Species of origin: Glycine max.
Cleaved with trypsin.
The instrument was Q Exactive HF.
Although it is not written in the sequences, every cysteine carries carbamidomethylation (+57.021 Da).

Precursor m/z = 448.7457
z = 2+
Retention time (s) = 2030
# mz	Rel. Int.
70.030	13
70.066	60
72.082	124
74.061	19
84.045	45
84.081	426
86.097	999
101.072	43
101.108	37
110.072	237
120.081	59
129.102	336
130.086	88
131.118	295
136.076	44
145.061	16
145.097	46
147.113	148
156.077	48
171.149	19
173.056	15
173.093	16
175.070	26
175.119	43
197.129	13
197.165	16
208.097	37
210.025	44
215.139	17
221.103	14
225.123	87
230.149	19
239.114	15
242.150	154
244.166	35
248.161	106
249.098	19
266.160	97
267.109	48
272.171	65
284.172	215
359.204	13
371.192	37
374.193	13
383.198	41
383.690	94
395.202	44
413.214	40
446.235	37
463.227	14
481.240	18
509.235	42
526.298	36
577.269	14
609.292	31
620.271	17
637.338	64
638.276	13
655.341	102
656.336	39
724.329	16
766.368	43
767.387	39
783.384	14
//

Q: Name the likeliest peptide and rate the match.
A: LQEIEHK, probability 0.99

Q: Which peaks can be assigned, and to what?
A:
ion	m/z
imm. L/I	86.10
imm. K-NH3	84.08
y1-H2O	129.10
imm. H	110.07
y2	284.17
b2	242.15
y1	147.11
y5	655.34
y2-H2O	266.16
y6-NH3++	383.69
y1-NH3	130.09
b2-NH3	225.12
int. EH	267.11
imm. E-H2O	84.05
y3-H2O	395.20
imm. Q	101.07
y6-NH3	766.37
int. EIEH	509.24
y6-H2O++	383.20
y3	413.21
b3	371.19
imm. K	101.11
y4	526.30
int. EH-H2O	249.10
int. EH-CO	239.11

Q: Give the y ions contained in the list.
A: y1, y2, y3, y4 and y5.

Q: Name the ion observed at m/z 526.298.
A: Ion y4 is the peak at m/z 526.298: the last 4 residues (IEHK), charge 1+.

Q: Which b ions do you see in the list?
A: b2 and b3.